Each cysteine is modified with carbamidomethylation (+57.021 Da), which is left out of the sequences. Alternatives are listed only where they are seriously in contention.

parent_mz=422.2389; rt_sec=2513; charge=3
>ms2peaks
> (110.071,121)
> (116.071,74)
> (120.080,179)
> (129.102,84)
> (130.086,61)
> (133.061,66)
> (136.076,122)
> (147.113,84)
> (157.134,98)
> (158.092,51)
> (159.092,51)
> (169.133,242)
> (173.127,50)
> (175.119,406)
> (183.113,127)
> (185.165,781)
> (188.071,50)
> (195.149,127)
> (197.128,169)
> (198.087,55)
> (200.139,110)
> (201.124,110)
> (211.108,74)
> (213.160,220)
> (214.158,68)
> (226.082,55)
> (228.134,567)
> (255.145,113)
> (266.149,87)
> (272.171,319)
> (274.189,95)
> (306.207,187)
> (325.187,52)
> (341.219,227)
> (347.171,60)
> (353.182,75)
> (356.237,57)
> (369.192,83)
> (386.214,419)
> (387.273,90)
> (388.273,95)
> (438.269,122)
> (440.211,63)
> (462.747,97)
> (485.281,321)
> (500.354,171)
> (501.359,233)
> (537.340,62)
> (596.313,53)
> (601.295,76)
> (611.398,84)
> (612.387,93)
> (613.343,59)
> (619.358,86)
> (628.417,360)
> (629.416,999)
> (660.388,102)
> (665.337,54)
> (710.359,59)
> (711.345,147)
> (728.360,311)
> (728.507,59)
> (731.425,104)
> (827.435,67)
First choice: LNIPVS[+27.9949]QVNPR (prob. 90%)
Mods: formylation on S6 | Chemical formula: C55H93N17O17 | Calculated mass: 1263.6935 Da | Precursor mass error: +1.1 ppm | Bonds covered: 9 of 10 | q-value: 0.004 | Order not shown by the fragments: L1-N2
Assigned peaks:
158.092: y1-NH3
175.119: y1
200.139: a2
211.108: b2-NH3
228.134: b2
255.145: y2-NH3
272.171: y2
325.187: internal NIP
341.219: b3
369.192: y3-NH3
386.214: y3
438.269: b4
440.211: internal PVS[+27.9949]Q
462.747: y8^2
485.281: y4
537.340: b5
596.313: y5-NH3
613.343: y5
710.359: y6-H2O
711.345: y6-NH3
728.360: y6
827.435: y7

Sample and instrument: Species listed for the study: Homo sapiens and Mus musculus. The study asks what sacsin, the protein lost in the neurodegenerative ataxia ARSACS, does in neurons. Endogenous sacsin was immunoprecipitated from SH-SY5Y cells differentiated into neurons, with SACS knockout cells as the negative control, to find its interactors. Label-free proteomics compared cerebella of 5-month-old Sacs knockout and wild-type mice (3 each, each injected twice). Experimental condition: strain: C57BL/6; material: cerebellum; genotype: Sacs knockout; extract: whole tissue lysate (8 M urea); method: Orbitrap Exploris 480. Digestion: trypsin. The peptide ions were fragmented by HCD.